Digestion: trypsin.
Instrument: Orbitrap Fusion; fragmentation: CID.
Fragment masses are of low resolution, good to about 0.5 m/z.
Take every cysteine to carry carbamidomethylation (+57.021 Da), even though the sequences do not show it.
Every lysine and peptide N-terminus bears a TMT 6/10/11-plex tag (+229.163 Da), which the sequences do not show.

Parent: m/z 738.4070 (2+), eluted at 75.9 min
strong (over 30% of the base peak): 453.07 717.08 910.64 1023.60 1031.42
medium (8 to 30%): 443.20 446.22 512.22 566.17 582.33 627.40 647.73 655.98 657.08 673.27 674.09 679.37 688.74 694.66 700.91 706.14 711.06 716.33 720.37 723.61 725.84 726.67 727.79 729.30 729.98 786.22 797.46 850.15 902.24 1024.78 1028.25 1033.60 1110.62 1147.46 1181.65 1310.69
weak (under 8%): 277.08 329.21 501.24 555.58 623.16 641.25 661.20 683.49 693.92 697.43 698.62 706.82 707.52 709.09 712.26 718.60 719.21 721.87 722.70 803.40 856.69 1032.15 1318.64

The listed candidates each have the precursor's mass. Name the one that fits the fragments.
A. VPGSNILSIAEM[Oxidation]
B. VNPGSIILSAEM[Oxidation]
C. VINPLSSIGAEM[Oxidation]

B, that is, VNPGSIILSAEM[Oxidation]. b and y ions with a match: 9 for A, 13 for B and 6 for C.

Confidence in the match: 99%
Ion assignments: b8 = 1023.60, b7 = 910.64, y4 = 453.07, b10 = 1181.65, b9 = 1110.62, b6 = 797.46, b8 M+1 = 1024.78, y5 = 566.17, prec-18^2 = 729.30, y10 = 1033.60, y6 = 679.37, b11 = 1310.69, y11 = 1147.46, b2 = 443.20, a3 = 512.22, y2-18 = 277.08, y6-18 = 661.20, b1 = 329.21